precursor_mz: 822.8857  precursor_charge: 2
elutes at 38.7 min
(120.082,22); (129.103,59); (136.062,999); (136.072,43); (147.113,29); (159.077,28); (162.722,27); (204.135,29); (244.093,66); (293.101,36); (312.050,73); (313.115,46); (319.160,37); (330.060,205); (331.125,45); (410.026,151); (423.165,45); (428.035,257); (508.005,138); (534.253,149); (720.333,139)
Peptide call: GDASQPAAQVWSQDGK - 0.90
Modified residues: none
Molecular formula: C69H105N21O26
Mass error: +1.8 ppm
Explained intensity: 23%
Bonds covered: 7 of 15
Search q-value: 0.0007
Measured neutral mass: 1643.757 Da
Fragment ions:
534.25 → y5
720.33 → y6
244.09 → b3
129.10 → y1-H2O
313.12 → b4-H2O
331.13 → b4
319.16 → y3
147.11 → y1
204.14 → y2

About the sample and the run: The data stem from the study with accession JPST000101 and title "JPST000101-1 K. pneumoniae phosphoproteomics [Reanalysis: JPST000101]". Organism(s): Klebsiella pneumoniae. Sample conditions: extract: phosphopeptide enrichment. The enzyme used for digestion was trypsin. Data were collected on TripleTOF 5600.